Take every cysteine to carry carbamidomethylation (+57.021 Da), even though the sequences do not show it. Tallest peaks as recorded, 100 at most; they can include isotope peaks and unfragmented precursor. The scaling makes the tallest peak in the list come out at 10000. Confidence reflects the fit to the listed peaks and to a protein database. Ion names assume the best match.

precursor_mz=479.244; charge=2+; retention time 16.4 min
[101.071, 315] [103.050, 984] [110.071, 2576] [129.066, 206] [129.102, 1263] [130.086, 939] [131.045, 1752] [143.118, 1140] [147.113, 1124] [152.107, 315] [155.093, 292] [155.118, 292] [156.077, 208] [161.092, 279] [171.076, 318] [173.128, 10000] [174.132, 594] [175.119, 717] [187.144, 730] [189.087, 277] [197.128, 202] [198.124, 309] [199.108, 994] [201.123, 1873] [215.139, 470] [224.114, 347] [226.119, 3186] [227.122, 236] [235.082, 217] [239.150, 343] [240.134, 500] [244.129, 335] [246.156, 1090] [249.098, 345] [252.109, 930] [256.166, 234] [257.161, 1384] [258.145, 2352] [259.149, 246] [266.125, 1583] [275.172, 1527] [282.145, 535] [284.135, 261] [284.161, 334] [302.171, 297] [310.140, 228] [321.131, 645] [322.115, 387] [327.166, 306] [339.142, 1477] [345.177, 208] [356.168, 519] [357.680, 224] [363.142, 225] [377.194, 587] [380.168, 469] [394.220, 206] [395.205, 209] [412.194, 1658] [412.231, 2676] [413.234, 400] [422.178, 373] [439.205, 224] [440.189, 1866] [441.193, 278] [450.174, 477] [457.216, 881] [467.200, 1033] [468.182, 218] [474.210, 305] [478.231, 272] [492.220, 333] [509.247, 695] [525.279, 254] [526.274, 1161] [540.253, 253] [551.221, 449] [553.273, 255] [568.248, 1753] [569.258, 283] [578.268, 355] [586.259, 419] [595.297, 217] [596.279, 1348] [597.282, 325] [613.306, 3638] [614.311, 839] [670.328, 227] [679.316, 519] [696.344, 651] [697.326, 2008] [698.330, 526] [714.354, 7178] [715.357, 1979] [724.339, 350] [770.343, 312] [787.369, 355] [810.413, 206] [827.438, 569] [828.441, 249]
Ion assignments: 101.071 imm Q; 103.050 a1; 110.071 imm H; 129.102 y1-H2O; 130.086 y1-NH3; 131.045 b1; 147.113 y1; 161.092 TS-CO internal; 171.076 TS-H2O internal; 187.144 LT-CO internal; 189.087 TS internal; 197.128 LT-H2O internal; 215.139 LT internal; 224.114 NH-CO internal; 226.119 b2-H2O; 227.122 b2-H2O 13C; 244.129 b2; 252.109 NH internal; 257.161 y2-H2O; 258.145 y2-NH3; 259.149 y2-NH3 13C; 266.125 HQ internal; 275.172 y2; 284.161 LTS-H2O internal; 302.171 LTS internal; 321.131 SNH-H2O internal; 327.166 b3-H2O; 339.142 SNH internal; 345.177 b3; 357.680 y6^2+; 380.168 NHQ internal; 394.220 y3-H2O; 395.205 y3-NH3; 412.231 y3; 413.234 y3 13C; 440.189 TSNH internal; 441.193 TSNH internal 13C; 467.200 SNHQ internal; 509.247 y4-NH3; 526.274 y4; 595.297 y5-H2O; 596.279 y5-NH3; 597.282 y5-NH3 13C; 613.306 y5; 614.311 y5 13C; 696.344 y6-H2O; 697.326 y6-NH3; 698.330 y6-NH3 13C; 714.354 y6; 715.357 y6 13C; 810.413 y7-NH3; 827.438 y7; 828.441 y7 13C
Call: (+43.01)-SLTSNHQK
Est. probability: 0.99
Modifications: carbamylation on the N-terminus | Precursor neutral mass: 956.473 Da | Residues the ladder does not order: none

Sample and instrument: Species: Homo sapiens. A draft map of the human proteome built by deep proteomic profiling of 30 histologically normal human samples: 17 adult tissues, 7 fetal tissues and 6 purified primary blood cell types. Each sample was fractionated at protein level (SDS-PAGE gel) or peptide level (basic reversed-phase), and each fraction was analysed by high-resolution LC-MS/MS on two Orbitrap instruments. The sample: clinical group: histologically normal; time: adult; material: platelets; extract: basic reversed-phase peptide fractionation; method: basic reversed-phase fractionation, LTQ Orbitrap Velos; fraction: 06. The digest was prepared with trypsin. Which fragmentation method? HCD.